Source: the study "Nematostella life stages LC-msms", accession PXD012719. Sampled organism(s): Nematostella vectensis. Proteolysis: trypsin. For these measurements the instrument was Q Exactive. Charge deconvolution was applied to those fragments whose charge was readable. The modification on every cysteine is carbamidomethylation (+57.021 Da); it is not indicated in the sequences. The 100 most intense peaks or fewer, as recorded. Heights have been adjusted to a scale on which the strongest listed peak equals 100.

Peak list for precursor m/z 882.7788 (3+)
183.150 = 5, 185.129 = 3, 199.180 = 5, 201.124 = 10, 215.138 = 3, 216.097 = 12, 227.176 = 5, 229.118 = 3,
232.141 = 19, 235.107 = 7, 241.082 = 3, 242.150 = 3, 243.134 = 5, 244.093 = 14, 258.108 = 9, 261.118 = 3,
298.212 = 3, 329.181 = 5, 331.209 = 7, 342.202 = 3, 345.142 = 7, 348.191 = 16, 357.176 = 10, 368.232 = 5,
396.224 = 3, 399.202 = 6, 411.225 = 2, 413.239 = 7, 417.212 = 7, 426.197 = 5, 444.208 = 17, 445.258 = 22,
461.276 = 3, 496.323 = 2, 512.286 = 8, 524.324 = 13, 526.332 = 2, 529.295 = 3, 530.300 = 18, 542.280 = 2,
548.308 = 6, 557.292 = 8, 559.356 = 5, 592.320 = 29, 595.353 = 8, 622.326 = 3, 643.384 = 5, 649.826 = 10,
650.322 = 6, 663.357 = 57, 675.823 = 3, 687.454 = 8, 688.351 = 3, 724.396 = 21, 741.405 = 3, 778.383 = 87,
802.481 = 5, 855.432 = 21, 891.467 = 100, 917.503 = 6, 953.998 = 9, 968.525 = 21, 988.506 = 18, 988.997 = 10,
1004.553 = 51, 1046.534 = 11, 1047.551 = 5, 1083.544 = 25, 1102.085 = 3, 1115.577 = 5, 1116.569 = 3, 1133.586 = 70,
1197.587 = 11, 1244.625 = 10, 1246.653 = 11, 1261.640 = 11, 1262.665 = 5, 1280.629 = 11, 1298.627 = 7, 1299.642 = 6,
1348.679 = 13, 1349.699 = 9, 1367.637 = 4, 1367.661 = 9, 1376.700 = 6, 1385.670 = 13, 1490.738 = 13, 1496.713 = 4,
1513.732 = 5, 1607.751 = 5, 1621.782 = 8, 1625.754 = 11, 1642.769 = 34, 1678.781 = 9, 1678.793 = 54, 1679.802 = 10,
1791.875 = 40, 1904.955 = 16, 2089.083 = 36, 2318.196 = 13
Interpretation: KAGGPIAEMLDNTSQEILDAFNVGR (confidence 0.99)
Chemical formula: C113H184N32O39S; Calculated monoisotopic mass: 2645.3119 Da; Bonds covered: 18 of 24; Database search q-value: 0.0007; From protein: ATP synthase subunit b (NEMVEDRAFT_v1g203782, A7RXX3); Location: 107-131; Observed mass: 2645.315 Da
Peaks accounted for: 232.141 y2; 331.209 y3; 445.258 y4; 592.320 y5; 663.357 y6; 778.383 y7; 891.467 y8; 1004.553 y9; 1133.586 y10; 1261.640 y11; 1348.679 y12; 1678.793 y15; 1791.875 y16; 524.324 b6; 595.353 b7; 724.396 b8; 855.432 b9; 968.525 b10; 1083.544 b11; 542.280 b11++; 1197.587 b12; 1298.627 b13; 649.826 b13++; 1385.670 b14; 1513.732 b15; 1642.769 b16; 1115.577 y10-H2O; 1244.625 y11-NH3; 622.326 y11-H2O++; 1904.955 y17-H2O; 1280.629 b13-H2O; 1367.661 b14-H2O; 1496.713 b15-NH3; 1625.754 b16-NH3; 496.323 a6; 185.129 int IA; 199.180 int IL-CO; 201.124 int LD-CO; 215.138 int EI-CO; 216.097 int NT; 227.176 int IL; 229.118 int LD; 243.134 int EI; 258.108 int QE; 342.202 int ILD; 345.142 int SQE; 411.225 int PIAE; 413.239 int ILDA; 444.208 int LDNT; 650.322 b13++ M+1; 1679.802 y15 M+1